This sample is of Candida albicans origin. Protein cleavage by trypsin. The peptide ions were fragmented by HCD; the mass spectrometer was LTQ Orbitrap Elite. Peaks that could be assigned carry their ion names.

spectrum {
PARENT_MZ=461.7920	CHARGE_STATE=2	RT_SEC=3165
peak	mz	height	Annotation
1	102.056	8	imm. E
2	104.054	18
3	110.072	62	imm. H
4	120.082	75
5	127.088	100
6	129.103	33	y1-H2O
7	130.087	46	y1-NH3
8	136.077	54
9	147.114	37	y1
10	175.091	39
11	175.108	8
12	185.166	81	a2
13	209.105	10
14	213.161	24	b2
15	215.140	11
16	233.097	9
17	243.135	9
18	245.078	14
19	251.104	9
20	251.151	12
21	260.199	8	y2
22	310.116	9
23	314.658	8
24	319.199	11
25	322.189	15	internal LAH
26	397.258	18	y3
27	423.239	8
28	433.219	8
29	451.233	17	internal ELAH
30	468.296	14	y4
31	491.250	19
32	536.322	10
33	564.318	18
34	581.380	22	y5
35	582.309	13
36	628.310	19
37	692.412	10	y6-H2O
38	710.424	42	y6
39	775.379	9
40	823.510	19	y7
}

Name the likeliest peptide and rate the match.
1. VLELAHLK	near certain
Likely interfering peptide: AMEDYFHGDTAK (3+), giving y3 319.199, y5 491.250, y6 628.310, y7 775.379